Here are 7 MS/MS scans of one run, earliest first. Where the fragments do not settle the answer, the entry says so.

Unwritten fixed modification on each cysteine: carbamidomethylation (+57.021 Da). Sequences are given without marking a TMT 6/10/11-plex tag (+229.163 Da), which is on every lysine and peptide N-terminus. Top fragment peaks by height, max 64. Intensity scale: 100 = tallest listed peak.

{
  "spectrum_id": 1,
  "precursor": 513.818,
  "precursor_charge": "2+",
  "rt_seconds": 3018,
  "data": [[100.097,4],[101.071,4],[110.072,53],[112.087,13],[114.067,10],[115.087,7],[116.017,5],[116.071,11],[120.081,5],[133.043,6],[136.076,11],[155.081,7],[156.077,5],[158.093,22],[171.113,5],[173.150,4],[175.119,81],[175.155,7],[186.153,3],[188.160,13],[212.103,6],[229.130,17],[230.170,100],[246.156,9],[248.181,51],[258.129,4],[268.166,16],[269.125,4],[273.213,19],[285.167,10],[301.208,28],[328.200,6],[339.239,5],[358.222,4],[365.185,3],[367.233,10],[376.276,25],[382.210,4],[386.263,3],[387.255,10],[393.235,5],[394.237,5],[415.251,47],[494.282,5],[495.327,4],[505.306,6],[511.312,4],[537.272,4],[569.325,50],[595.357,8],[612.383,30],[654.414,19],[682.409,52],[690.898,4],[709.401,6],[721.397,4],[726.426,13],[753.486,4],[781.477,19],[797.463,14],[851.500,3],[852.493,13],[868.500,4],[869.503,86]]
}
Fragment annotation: imm. R-NH3 (112.087) | internal-PG (155.081) | y1-NH3 (158.093) | internal-GL (171.113) | y1 (175.119) | internal-NP (212.103) | y2-NH3 (229.130) | cleaved tag (230.170) | y2 (246.156) | internal-PGL (268.166) | internal-NPG (269.125) | a1 (273.213) | b1 (301.208) | y3-NH3 (328.200) | internal-PGLV (367.233) | internal-NPGL (382.210) | a2 (387.255) | b2 (415.251) | precursor-NH3 2+ (505.306) | b4 (569.325) | y6-NH3 (595.357) | y6 (612.383) | a5 (654.414) | b5 (682.409) | y7-NH3 (709.401) | y7 (726.426) | a6 (753.486) | b6 (781.477)
Possible sequences: {"ANPGLVAR": "99%"}

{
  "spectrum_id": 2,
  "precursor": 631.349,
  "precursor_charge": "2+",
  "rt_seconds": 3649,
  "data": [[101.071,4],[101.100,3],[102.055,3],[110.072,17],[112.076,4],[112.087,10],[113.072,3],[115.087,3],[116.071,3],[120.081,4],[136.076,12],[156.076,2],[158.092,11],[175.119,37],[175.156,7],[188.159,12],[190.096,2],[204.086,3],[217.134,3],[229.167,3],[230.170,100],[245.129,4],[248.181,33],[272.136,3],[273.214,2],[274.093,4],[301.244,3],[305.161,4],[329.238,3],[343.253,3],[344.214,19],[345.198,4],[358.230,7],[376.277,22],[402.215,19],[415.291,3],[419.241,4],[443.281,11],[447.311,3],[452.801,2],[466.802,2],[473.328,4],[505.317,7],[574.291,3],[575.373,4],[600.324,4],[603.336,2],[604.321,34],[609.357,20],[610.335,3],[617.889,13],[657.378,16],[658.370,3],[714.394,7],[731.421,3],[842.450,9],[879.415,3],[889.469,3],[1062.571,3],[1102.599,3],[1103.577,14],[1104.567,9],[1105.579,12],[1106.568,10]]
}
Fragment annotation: imm. Q (101.071) | imm. R-NH3 (112.087) | imm. F (120.081) | y1-NH3 (158.092) | y1 (175.119) | cleaved tag (230.170) | y2-NH3 (305.161) | b1 (344.214) | y3-NH3 (402.215) | a2 (415.291) | y3 (419.241) | b2 (443.281) | y5 (604.321) | b4 (657.378) | b5 (714.394) | b6 (842.450)
Possible sequences: {"NVVDGQPFR isolated at M+1": "99%"}

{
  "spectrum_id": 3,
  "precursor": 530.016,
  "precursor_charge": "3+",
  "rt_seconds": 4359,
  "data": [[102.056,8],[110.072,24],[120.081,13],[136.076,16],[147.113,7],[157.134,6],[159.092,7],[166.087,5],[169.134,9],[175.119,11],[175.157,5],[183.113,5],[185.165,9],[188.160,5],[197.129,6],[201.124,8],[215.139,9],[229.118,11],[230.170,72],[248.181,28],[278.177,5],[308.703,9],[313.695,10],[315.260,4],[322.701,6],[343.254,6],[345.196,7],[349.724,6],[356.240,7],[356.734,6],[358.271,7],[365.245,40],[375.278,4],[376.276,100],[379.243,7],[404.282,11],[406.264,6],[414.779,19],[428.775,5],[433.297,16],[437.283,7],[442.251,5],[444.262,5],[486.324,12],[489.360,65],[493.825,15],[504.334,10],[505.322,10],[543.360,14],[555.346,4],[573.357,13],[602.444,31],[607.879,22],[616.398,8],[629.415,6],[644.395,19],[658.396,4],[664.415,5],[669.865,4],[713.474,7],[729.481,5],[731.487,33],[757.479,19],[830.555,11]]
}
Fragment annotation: cleaved tag (230.170) | a1 (315.260) | b1 (343.254) | y1 (376.276) | y2 (489.360) | y3 (602.444)
Possible sequences: {"LTTANVRIIK isolated at M+1": "80%", "anything else": "20%"}

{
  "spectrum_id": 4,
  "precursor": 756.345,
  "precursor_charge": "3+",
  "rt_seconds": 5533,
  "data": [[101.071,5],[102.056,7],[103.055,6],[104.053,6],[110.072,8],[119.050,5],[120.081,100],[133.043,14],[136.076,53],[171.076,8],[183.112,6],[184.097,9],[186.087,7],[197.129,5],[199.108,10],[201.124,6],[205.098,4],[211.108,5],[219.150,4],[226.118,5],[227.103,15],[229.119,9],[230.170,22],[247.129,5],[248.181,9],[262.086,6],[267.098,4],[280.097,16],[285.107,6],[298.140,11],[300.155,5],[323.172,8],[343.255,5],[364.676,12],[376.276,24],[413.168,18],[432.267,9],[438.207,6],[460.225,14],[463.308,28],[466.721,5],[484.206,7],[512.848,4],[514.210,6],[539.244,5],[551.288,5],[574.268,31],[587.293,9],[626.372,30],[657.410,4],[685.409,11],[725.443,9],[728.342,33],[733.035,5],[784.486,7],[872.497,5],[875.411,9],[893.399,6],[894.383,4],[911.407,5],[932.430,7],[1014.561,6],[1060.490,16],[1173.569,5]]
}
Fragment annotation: imm. Q (101.071) | y1-H2O (102.056) | imm. M (104.053) | imm. F (120.081) | imm. C(cam) (133.043) | cleaved tag (230.170) | y2-H2O (262.086) | y2 (280.097) | internal-PEA (298.140) | internal-PEAD (413.168) | b2 (460.225) | internal-PEADA (484.206) | b3 (574.268) | b5 (728.342) | b6 (875.411) | b7 (932.430) | b8 (1060.490) | b9 (1173.569)
Possible sequences: {"DDNPGFGQLVTPEADAMCT": "90%"}

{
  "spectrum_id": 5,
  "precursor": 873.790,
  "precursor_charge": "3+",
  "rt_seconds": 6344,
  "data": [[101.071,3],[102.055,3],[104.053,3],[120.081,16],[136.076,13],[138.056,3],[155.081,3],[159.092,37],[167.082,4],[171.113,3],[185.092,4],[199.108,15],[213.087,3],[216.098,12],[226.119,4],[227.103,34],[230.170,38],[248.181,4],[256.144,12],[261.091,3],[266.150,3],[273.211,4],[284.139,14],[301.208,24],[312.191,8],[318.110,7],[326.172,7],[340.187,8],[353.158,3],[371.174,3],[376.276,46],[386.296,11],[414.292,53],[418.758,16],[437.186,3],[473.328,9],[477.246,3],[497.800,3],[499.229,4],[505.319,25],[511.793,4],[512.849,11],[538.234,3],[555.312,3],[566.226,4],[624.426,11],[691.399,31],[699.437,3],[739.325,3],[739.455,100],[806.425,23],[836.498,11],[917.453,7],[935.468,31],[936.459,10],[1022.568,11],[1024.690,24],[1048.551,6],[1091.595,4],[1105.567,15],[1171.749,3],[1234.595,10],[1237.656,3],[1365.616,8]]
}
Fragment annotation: imm. Q (101.071) | imm. E (102.055) | imm. M (104.053) | imm. W (159.092) | internal-GI (171.113) | internal-DP-CO (185.092) | internal-DP (213.087) | internal-SQ (216.098) | cleaved tag (230.170) | internal-PW-CO (256.144) | a1 (273.211) | internal-PW (284.139) | b1 (301.208) | internal-PLD (326.172) | internal-PWS-H2O (353.158) | internal-PWS (371.174) | y1 (376.276) | a2 (386.296) | b2 (414.292) | internal-PWSQ (499.229) | y2 (505.319) | b4 (624.426) | y3 (691.399) | b5 (739.455) | y4 (806.425) | b6 (836.498) | y5-H2O (917.453) | y5 (935.468) | y6 (1048.551) | b8-H2O (1091.595) | y7 (1105.567) | y8 (1234.595)
Possible sequences: {"AIPLDPWSQM(ox)EGIEDWEK isolated at M+1": "90%"}

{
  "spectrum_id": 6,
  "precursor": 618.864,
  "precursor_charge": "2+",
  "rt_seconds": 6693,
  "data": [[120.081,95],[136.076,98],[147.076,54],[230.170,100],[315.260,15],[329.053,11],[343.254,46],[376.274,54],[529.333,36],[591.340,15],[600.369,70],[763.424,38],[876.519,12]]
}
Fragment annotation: imm. Y (136.076) | y1 (147.076) | cleaved tag (230.170) | a1 (315.260) | b1 (343.254) | b2 (529.333) | b3 (600.369) | b5 (876.519)
Possible sequences: {"LWAYLTIQ": "99%"}

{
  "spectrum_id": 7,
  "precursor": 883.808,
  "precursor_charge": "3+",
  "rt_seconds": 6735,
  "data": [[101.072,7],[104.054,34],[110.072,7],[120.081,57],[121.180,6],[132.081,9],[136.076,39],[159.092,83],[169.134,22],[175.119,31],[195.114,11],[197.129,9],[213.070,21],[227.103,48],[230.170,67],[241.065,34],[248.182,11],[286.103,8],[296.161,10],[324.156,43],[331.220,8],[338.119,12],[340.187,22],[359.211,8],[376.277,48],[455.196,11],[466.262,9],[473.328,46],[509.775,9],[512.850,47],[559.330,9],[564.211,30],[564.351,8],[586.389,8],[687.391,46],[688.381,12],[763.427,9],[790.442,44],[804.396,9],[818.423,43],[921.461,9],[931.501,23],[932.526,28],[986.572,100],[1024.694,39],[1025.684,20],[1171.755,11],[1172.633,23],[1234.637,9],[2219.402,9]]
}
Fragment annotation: imm. Q (101.072) | imm. M (104.054) | imm. Y (136.076) | imm. W (159.092) | y1 (175.119) | cleaved tag (230.170) | b1 (331.220) | internal-PEI (340.187) | b3 (559.330) | y4 (564.351) | b4 (687.391) | y6 (790.442) | b5 (818.423) | b6 (931.501) | y8 (986.572) | y9 (1172.633) | b9 (1234.637)
Possible sequences: {"TIDQMLSSELQWPVPEIYLR isolated at M+2": "98%"}

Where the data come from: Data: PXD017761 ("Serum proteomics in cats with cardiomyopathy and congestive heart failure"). The sample was taken from Felis catus. Experimental condition: material: serum. Protease: trypsin. The instrument used was Q Exactive.